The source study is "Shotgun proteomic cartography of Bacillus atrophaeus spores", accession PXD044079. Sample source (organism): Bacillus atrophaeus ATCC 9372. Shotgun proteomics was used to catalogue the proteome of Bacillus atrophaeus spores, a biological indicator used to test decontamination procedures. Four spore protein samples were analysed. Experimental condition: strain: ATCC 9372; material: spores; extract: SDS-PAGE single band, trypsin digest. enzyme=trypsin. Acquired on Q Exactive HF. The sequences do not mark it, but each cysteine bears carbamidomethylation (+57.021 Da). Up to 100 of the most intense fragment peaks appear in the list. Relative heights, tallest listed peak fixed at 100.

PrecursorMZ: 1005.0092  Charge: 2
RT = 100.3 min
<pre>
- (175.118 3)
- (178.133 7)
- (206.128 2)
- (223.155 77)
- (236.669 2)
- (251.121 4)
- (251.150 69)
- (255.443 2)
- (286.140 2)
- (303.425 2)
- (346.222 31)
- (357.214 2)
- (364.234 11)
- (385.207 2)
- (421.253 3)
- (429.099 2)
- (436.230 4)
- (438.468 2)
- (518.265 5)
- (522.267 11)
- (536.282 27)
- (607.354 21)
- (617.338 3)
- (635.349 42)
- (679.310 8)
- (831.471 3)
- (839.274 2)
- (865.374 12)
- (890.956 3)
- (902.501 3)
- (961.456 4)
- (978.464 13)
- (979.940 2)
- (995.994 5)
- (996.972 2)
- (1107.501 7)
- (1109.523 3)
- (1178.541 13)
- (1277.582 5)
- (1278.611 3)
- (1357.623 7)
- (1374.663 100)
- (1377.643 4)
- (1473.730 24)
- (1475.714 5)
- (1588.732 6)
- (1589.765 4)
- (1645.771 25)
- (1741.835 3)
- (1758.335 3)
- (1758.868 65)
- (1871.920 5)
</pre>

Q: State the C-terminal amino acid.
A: Arginine (R).

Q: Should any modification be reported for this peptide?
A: None to report.

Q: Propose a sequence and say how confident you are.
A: HILGDVPVAELGENEFNR
Probability: 0.99

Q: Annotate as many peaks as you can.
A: 1374.663 is y12, 223.155 is a2, 251.150 is b2, 1758.868 is y16, 635.349 is b6, 346.222 is b3-18, 536.282 is b5, 1645.771 is y15, 1473.730 is y13, 607.354 is a6, 1178.541 is y10, 978.464 is y8, 865.374 is y7, 364.234 is b3, 679.310 is y5, 1107.501 is y9, 1357.623 is y12-17, 995.994 is precursor-18(2+), 518.265 is b5-18, 436.230 is y3, 175.118 is y1, 421.253 is b4, 1741.835 is y16-17, 902.501 is b9, 617.338 is b6-18, 831.471 is b8, 385.207 is LGDV internal, 286.140 is LGD internal

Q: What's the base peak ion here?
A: m/z 1374.663 is due to y12, that is, the last 12 residues (PVAELGENEFNR), charge 1+.

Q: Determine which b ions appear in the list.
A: b2, b3, b4, b5, b6, b8 and b9.

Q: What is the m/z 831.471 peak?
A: The ion observed at m/z 831.471 is b8. It represents the first 8 residues (HILGDVPV), charge 1+.